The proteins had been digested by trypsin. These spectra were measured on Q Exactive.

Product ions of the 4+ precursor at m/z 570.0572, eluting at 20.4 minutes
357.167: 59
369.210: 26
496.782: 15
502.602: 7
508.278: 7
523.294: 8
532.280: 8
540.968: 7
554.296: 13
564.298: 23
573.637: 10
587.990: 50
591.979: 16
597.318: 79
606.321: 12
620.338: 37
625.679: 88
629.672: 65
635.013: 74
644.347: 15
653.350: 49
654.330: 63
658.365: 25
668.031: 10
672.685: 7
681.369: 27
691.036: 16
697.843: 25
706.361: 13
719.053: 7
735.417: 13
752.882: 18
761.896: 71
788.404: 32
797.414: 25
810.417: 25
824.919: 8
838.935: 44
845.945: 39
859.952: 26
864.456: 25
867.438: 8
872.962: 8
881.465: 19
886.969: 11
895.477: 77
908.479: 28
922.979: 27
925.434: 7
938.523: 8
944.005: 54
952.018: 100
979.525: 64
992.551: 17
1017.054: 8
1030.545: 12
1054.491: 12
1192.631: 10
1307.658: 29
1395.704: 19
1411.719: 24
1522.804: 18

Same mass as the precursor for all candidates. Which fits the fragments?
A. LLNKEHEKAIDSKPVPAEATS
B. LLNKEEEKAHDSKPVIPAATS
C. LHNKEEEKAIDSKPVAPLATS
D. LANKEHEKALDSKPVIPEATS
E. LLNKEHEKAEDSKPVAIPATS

It's E: LLNKEHEKAEDSKPVAIPATS.

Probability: 99%
Matched peaks: {"b8^2": 496.78, "b9-H2O^2": 523.29, "b15^3": 573.64, "b16^3": 597.32, "b17^3": 635.01, "b11^2": 654.33, "y7": 658.37, "b19^3": 691.04, "b12^2": 697.84, "b6": 735.42, "b13-H2O^2": 752.88, "b13^2": 761.90, "b14^2": 810.42, "b15^2": 859.95, "b7": 864.46, "b16-NH3^2": 886.97, "b16^2": 895.48, "b17^2": 952.02, "b8": 992.55, "b10": 1192.63, "b11": 1307.66, "b13": 1522.80}